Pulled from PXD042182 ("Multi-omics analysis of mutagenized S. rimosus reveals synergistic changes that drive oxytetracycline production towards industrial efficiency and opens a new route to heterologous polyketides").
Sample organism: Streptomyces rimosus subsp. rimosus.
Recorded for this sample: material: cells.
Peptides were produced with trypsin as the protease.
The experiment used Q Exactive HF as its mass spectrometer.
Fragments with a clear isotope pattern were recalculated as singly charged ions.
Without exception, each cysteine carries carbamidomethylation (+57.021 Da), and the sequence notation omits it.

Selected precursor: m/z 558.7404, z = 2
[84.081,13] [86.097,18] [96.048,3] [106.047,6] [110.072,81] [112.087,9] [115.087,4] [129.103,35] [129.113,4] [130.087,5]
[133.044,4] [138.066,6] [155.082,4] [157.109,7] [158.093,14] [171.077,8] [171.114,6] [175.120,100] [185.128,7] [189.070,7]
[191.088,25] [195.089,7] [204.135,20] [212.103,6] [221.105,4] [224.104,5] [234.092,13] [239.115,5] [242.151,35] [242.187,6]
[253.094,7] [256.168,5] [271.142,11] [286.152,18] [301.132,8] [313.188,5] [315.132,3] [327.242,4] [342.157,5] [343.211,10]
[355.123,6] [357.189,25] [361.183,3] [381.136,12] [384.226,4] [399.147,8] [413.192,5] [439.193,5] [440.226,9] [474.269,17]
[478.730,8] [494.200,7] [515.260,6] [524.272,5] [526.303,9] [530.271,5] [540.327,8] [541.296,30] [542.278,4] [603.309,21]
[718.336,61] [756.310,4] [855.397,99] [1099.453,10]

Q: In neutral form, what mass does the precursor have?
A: Mass (neutral) 1115.466 Da, computed as (m/z − 1.00728) × 2.

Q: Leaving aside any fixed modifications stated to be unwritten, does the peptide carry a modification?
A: The answer is no.

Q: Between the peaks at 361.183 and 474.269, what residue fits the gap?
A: Gap 113.086: leucine or isoleucine (L/I), residue mass 113.084.

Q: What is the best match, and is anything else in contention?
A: CTHDELADR - 0.99

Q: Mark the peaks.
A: 86.097 -> imm. L/I, 110.072 -> imm. H, 112.087 -> imm. R-NH3, 129.113 -> imm. R, 133.044 -> a1, 157.109 -> y1-H2O, 158.093 -> y1-NH3, 175.120 -> y1, 185.128 -> int. LA, 221.105 -> int. TH-H2O, 234.092 -> a2, 239.115 -> int. TH, 253.094 -> int. HD, 361.183 -> y3, 381.136 -> b3-H2O, 399.147 -> b3, 474.269 -> y4, 478.730 -> y8 2+, 603.309 -> y5, 718.336 -> y6, 756.310 -> b6, 855.397 -> y7

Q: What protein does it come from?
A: Chromosome-partitioning protein ParB (parB, A0ABY3Z295), residues 202 to 210.

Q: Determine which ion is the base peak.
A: What appears at m/z 175.120 is y1, namely the last residue (R), charge 1+.

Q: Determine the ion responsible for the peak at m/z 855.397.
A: That peak, m/z 855.397, is y7: the last 7 residues (HDELADR), charge 1+.